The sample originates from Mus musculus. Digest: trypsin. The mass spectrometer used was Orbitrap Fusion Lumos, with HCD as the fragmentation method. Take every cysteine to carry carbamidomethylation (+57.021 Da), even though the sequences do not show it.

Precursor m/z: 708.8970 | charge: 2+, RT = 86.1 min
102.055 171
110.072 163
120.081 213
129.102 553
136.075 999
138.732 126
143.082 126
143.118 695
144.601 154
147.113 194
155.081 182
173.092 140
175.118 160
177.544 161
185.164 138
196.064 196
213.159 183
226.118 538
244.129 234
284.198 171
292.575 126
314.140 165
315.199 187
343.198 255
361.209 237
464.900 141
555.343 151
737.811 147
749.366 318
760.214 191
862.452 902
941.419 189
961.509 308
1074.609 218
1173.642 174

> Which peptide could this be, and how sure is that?
ATAVLVIASTEVDK
Chance of being right: 0.99

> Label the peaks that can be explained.
mz,ion
102.055,immonium E
129.102,y1-18
147.113,y1
155.081,b2-18
173.092,b2
226.118,b3-18
244.129,b3
284.198,internal-AVL
343.198,b4
361.209,y3
555.343,b6
749.366,y7
862.452,y8
961.509,y9
1074.609,y10

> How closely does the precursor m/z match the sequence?
Expected m/z 708.9009; deviation -5.4 ppm.

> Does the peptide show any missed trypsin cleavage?
Zero.

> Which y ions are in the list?
y1, y3, y7, y8, y9 and y10.